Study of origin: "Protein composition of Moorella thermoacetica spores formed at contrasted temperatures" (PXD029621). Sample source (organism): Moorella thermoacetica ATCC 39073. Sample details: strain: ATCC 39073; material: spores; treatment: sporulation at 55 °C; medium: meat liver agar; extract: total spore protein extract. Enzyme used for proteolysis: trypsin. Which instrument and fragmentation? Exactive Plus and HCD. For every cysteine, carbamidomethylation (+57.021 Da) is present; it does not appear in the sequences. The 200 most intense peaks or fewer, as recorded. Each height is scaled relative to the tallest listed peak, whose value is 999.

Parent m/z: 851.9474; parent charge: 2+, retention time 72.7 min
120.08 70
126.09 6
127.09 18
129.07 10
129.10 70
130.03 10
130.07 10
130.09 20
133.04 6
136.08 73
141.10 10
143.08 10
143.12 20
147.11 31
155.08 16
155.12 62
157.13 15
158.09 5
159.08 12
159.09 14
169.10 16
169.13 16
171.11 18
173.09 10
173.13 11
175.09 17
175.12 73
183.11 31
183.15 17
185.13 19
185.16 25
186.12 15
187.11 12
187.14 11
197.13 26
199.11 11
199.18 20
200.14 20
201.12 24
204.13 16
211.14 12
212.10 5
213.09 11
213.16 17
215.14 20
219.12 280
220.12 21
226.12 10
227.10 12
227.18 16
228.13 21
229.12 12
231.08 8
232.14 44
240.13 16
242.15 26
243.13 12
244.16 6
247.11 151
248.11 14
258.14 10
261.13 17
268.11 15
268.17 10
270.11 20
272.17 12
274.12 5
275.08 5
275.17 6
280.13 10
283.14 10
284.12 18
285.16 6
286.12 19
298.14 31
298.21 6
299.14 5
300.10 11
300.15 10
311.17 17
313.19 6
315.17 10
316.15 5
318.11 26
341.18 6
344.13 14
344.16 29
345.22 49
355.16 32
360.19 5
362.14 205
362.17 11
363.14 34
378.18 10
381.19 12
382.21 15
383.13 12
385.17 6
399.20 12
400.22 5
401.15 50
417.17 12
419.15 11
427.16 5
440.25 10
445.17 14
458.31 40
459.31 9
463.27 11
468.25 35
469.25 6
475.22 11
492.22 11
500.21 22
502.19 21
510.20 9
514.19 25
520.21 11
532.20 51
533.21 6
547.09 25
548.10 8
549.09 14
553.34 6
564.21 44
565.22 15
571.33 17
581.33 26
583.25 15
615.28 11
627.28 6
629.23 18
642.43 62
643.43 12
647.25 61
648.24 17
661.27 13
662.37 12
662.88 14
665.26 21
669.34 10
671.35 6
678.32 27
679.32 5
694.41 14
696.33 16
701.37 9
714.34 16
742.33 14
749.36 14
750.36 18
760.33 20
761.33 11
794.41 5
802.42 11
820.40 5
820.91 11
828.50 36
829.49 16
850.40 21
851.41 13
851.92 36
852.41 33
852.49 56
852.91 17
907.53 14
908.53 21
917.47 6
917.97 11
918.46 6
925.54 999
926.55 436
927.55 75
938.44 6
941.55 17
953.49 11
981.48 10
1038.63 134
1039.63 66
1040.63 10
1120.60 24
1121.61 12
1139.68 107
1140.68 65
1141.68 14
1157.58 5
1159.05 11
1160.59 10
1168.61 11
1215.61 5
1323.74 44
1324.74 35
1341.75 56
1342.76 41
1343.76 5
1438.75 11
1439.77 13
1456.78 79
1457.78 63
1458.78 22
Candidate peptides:
- M[Oxidation]VDW[Oxidation]TIPGEAIILGR | 0.90
Modified residues: oxidation on M1 and oxidation on W4
Mass error: +2.5 ppm
Explained intensity: 67%
Backbone bonds with an ion: 11 of 14
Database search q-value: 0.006
Order not fixed by the main ion series: M1-V2, G8-E9, A10-I11
Labelled peaks: 175.12 (y1+), 232.14 (y2+), 345.22 (y3+), 458.31 (y4+), 642.43 (y6+), 828.50 (y8+), 925.54 (y9+), 463.27 (y9++), 1038.63 (y10+), 1139.68 (y11+), 1341.75 (y12+), 1456.78 (y13+), 247.11 (b2+), 362.14 (b3+), 564.21 (b4+), 665.26 (b5+), 158.09 (y1-NH3+), 907.53 (y9-H2O+), 908.53 (y9-NH3+), 1323.74 (y12-H2O+), 662.37 (y12-H2O++), 183.11 (b2-CH4SO+), 298.14 (b3-CH4SO+), 344.13 (b3-H2O+), 500.21 (b4-CH4SO+), 647.25 (b5-H2O+), 714.34 (b6-CH4SO+), 760.33 (b6-H2O+), 219.12 (a2+), 127.09 (internal PG-CO), 143.12 (internal LG-CO), 155.08 (internal PG), 157.13 (internal AI-CO), 171.11 (internal LG), 183.15 (internal IP-CO), 185.13 (internal AI), 187.14 (internal TI-CO), 197.13 (internal TI-H2O), 199.18 (internal II-CO), 211.14 (internal IP), 215.14 (internal TI), 227.18 (internal II), 268.17 (internal IPG), 284.12 (internal PGE), 298.21 (internal AII), 318.11 (internal DW[Oxidation]), 355.16 (internal PGEA), 401.15 (internal DW[Oxidation]T-H2O), 417.17 (internal VDW[Oxidation]), 419.15 (internal DW[Oxidation]T), 581.33 (internal PGEAII), 159.09 (W immonium), 220.12 (a2+ isotope), 248.11 (b2+ isotope), 363.14 (b3+ isotope), 459.31 (y4+ isotope), 565.22 (b4+ isotope), 643.43 (y6+ isotope), 662.88 (y12-H2O++ isotope), 761.33 (b6-H2O+ isotope), 926.55 (y9+ isotope), 927.55 (y9+ 2nd isotope), 1039.63 (y10+ isotope), 1040.63 (y10+ 2nd isotope), 1140.68 (y11+ isotope), 1141.68 (y11+ 2nd isotope), 1324.74 (y12-H2O+ isotope), 1342.76 (y12+ isotope), 1343.76 (y12+ 2nd isotope), 1457.78 (y13+ isotope), 1458.78 (y13+ 2nd isotope)